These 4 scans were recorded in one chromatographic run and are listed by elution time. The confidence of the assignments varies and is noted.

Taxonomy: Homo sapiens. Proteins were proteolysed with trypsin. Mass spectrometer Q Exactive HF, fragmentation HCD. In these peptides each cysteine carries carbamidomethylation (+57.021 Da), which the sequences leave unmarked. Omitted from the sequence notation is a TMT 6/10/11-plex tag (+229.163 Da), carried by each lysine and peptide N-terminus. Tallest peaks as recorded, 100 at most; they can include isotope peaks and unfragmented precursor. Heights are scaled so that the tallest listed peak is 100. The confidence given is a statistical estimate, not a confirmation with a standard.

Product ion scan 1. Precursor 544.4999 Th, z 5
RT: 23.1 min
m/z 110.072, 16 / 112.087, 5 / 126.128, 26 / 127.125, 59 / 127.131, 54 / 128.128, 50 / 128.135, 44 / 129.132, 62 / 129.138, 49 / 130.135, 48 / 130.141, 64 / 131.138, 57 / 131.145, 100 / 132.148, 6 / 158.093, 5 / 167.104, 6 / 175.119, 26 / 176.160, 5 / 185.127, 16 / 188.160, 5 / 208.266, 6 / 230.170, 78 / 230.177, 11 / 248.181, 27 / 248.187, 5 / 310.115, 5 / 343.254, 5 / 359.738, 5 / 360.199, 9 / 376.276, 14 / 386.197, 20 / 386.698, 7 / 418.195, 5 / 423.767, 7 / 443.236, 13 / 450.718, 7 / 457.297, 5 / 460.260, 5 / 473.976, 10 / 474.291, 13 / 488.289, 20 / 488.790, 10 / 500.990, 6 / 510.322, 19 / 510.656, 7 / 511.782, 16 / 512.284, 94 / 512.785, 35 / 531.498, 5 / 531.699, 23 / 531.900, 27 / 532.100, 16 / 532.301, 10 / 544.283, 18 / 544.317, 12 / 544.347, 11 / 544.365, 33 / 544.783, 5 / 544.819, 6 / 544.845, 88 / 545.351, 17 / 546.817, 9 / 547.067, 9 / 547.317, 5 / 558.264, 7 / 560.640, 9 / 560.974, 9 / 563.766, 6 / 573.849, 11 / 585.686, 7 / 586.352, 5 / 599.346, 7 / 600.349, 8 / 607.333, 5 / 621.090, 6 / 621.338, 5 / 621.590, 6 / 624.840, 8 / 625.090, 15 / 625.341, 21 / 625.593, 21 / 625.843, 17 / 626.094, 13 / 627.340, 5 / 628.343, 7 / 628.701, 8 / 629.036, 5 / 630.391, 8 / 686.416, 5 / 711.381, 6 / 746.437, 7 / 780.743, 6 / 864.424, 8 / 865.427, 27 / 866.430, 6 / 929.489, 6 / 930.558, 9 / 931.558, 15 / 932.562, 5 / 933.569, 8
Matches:
#1 MKQEPVKPEEGRDM[+15.9949]ANR [0.70]
#2 none of these [0.30]
Identified fragments: 112.087 is immonium R-17, 126.128 is reporter, 127.125 is reporter, 127.131 is reporter, 128.128 is reporter, 128.135 is reporter, 129.132 is reporter, 129.138 is reporter, 130.135 is reporter, 130.141 is reporter, 131.138 is reporter, 131.145 is reporter, 132.148 is reporter M+1, 158.093 is y1-17, 175.119 is y1, 230.170 is whole tag, 359.738 is b2(2+), 360.199 is y3, 386.197 is y7-64(2+), 386.698 is y7-64(2+) M+1, 418.195 is y7(2+), 423.767 is b3(2+), 443.236 is y4-64, 488.289 is b4(2+), 488.790 is b4(2+) M+1, 510.322 is b7(3+), 510.656 is b7(3+) M+1, 531.699 is parent-64(5+), 531.900 is parent-64(5+) M+1, 532.100 is parent-64(5+) M+2, 532.301 is parent-64(5+) M+3, 558.264 is y5-64, 585.686 is b9(3+), 586.352 is b6(2+), 628.701 is b10(3+), 629.036 is b10(3+) M+1

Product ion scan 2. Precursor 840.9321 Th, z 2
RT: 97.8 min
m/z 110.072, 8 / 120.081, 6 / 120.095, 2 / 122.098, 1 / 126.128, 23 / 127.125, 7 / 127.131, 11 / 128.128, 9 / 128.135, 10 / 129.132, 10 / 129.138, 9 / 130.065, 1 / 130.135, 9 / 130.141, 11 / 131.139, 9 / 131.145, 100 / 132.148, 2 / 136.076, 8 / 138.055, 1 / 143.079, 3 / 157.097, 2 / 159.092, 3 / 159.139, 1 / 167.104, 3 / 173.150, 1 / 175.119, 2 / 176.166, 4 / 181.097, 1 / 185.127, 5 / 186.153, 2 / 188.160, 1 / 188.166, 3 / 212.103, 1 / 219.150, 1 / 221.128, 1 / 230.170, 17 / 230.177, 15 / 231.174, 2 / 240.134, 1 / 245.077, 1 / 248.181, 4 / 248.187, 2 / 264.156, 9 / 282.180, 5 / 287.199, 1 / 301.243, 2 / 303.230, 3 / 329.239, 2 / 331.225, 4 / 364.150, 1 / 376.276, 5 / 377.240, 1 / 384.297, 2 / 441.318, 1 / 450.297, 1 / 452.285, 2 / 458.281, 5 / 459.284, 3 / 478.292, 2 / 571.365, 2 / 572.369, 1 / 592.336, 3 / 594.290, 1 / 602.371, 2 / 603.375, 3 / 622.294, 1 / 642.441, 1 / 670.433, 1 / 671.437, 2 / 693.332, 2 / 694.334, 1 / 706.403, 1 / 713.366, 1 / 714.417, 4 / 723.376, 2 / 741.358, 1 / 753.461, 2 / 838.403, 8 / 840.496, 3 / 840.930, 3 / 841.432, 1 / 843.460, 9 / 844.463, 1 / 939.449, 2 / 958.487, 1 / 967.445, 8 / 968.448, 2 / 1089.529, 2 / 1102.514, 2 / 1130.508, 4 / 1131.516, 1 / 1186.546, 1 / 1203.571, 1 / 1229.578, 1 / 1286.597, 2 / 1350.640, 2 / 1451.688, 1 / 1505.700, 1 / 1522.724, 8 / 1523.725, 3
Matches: unidentified

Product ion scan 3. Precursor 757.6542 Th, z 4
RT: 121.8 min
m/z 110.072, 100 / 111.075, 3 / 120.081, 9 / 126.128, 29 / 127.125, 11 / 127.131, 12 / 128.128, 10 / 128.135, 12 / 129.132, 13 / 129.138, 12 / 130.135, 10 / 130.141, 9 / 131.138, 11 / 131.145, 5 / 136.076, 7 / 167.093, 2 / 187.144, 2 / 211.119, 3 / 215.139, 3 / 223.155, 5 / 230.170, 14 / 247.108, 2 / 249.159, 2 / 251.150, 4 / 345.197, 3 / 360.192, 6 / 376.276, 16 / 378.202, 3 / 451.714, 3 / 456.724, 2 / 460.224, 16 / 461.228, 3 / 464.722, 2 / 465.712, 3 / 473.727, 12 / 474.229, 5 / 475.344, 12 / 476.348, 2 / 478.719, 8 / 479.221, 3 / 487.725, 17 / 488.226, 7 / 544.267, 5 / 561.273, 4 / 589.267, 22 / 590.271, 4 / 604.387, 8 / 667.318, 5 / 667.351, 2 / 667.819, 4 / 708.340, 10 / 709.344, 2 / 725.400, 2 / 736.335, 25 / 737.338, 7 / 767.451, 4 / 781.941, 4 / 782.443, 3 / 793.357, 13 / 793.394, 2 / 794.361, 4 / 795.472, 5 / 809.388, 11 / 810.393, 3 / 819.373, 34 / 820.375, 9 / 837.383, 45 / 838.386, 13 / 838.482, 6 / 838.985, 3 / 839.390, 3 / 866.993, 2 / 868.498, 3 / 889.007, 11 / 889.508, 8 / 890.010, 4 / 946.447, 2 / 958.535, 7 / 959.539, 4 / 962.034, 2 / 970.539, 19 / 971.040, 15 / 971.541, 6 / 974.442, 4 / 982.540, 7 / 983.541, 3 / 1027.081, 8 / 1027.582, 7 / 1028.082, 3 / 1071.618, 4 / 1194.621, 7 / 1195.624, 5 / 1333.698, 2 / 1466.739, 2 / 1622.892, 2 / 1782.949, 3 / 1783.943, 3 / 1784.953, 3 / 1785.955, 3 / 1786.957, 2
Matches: none found
Part of the spectrum fits: DDEFTHLYTLIVRPDNTYEVK (4+), giving 376.276 is y1, 460.224 is b2, 475.344 is y2, 589.267 is b3, 604.387 is y3, 736.335 is b4, 767.451 is y4, 837.383 is b5, 868.498 is y5, 974.442 is b6, 982.540 is y6, 1194.621 is y8

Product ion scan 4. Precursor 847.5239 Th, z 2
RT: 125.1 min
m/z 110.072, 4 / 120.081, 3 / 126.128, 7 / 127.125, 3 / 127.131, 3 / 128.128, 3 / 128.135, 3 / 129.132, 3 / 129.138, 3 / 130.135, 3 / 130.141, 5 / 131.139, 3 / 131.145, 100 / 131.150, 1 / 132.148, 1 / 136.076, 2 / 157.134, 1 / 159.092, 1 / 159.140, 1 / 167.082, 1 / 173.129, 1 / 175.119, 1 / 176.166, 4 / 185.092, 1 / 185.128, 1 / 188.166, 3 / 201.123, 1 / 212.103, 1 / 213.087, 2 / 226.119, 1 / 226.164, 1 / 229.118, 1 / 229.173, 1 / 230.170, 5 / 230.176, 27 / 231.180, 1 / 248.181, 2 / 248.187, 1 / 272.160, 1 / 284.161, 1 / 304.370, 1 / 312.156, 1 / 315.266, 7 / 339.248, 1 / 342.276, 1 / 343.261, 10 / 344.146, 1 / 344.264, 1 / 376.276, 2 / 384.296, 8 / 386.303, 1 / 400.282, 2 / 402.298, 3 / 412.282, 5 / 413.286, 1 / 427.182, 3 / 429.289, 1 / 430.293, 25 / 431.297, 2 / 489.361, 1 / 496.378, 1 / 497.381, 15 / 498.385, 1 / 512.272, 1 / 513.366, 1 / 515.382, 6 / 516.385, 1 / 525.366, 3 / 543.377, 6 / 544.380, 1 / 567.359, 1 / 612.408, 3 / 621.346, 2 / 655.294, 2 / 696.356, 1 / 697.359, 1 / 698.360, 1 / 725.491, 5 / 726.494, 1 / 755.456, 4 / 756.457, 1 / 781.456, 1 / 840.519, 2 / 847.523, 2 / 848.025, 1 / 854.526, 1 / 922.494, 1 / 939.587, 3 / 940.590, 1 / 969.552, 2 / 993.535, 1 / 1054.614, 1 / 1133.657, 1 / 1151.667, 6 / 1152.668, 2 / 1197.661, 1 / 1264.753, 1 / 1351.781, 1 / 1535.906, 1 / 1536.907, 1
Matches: unassigned